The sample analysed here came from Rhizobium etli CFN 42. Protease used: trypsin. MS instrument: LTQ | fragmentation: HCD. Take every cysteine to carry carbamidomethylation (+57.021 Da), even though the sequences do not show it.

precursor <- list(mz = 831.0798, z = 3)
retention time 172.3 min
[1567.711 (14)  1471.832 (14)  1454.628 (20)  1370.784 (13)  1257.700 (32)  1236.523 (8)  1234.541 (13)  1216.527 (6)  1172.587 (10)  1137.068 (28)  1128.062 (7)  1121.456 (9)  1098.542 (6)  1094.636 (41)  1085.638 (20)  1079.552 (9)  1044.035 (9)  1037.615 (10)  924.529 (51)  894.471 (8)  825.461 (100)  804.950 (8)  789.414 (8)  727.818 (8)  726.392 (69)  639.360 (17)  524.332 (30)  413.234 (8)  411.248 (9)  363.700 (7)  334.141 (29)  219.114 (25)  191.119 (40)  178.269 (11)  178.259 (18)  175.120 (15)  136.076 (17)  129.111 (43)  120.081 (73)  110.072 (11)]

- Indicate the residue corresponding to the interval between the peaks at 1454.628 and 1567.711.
  Observed difference: 113.083. Matching residue: leucine or isoleucine (L/I). Residue mass: 113.084.

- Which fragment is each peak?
  y1 +R (175.120); y3 +HV (411.248); y4 +L (524.332); y5 +D (639.360); y6 +S (726.392); y6++ (363.700); y7 +V (825.461); y7++ (413.234); y8 +V (924.529); y9 +L (1037.615); y10 +G (1094.636); y11 +Y (1257.700); y12 +L (1370.784); y13 +T (1471.832); y14++ +H (804.950); y18++ (1044.035); y19++ +A (1079.552); y20++ +D (1137.068); y21++ +A (1172.587); b2 +FA (219.114); b3 +D (334.141); b10 (1121.456); b11 +L (1234.541); b13 +YG (1454.628); b13++ (727.818); b14 +L (1567.711); y20-H2O++ (1128.062); b11-H2O (1216.527); a2 (191.119); imm. H (110.072); imm. F (120.081); imm. Y (136.076)

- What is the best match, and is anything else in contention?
    FADADEAYHTLYGLVVSDLHVR, very strong

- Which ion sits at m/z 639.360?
  The peak at m/z 639.360 is y5: the last 5 residues (DLHVR), charge 1+.

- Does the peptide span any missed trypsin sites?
  None present.

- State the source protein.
  Probable transcriptional regulator protein, TetR family (RHE_CH02745, Q2K6M1), residues 158 to 179.